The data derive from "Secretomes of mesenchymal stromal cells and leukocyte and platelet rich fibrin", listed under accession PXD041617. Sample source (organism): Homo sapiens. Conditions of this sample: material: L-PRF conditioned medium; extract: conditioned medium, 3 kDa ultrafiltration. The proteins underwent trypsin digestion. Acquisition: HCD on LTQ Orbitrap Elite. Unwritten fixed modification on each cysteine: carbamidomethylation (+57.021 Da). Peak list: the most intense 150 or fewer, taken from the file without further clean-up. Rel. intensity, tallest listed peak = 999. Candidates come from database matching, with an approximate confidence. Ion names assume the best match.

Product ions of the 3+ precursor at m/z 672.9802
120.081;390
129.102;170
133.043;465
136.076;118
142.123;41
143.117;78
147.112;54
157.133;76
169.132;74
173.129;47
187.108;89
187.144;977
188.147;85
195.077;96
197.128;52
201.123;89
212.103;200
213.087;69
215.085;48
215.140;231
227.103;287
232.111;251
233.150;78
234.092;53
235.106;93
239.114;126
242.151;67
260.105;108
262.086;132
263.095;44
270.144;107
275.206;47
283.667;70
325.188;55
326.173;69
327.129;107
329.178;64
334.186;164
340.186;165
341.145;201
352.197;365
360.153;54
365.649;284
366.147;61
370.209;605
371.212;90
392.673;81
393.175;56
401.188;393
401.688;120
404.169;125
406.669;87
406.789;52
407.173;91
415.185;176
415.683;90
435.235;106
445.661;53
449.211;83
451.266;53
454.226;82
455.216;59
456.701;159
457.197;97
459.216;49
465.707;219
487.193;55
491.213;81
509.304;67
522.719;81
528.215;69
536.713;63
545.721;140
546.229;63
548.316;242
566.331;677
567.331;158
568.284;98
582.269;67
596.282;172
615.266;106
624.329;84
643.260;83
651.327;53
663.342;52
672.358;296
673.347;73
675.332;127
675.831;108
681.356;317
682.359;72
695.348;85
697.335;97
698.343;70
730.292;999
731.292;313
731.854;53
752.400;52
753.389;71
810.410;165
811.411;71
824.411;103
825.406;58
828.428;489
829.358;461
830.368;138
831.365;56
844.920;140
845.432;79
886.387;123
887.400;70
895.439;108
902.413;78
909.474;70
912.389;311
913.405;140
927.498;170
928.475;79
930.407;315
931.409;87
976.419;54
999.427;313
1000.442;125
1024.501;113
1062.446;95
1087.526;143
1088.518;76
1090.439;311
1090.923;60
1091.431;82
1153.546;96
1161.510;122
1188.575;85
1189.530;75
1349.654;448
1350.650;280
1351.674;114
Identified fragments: 120.081 is imm(F), 133.043 is imm(C(cam)), 169.132 is int. PV-CO, 173.129 is int. VT-CO, 197.128 is int. PV, 201.123 is int. VT, 212.103 is int. PN, 213.087 is int. DP, 215.140 is y2-H2O, 232.111 is int. CV-CO, 233.150 is y2, 234.092 is int. TC-CO, 239.114 is int. HT, 260.105 is int. CV, 262.086 is int. TC, 283.667 is y5++, 327.129 is int. PND, 334.186 is int. PVH, 352.197 is y3-H2O, 360.153 is int. FDP, 365.649 is b6++, 366.147 is b6++ iso1, 370.209 is y3, 371.212 is y3 iso1, 404.169 is b3, 406.669 is b7-NH3++, 407.173 is int. CVF, 415.185 is b7++, 415.683 is b7++ iso1, 435.235 is int. PVHT, 449.211 is int. DPVH, 451.266 is y4-H2O, 456.701 is b8-H2O++, 465.707 is b8++, 536.713 is b9-H2O++, 545.721 is b9++, 548.316 is y5-H2O, 566.331 is y5, 567.331 is y5 iso1, 615.266 is b5, 663.342 is y6-H2O, 681.356 is y6, 682.359 is y6 iso1, 730.292 is b6, 731.292 is b6 iso1, 810.410 is y7-H2O, 811.411 is y7-H2O iso1, 828.428 is y7, 829.358 is b7, 830.368 is b7 iso1, 831.365 is b7 iso2, 902.413 is a8, 909.474 is y8-H2O, 912.389 is b8-H2O, 927.498 is y8, 930.407 is b8, 931.409 is b8 iso1, 1062.446 is a9, 1087.526 is y9, 1090.439 is b9, 1188.575 is y10
Match: SCRPNDVTCVFDPVHTI
Est. probability: 99%
PTMs: only the fixed ones
Elemental formula: C85H133N25O28S2
Monoisotopic mass: 2015.9193 Da
Precursor mass error: -0.3 ppm
Backbone bonds with an ion: 11 of 16
Protein: Fibulin-1 (FBLN1, P23142)
Protein positions: 580-596
Protein's organism: Homo sapiens
Observed mass: 2015.919 Da
Residues whose order the peaks leave open: S1-R3, P4-N5, P13-V14, T16-I17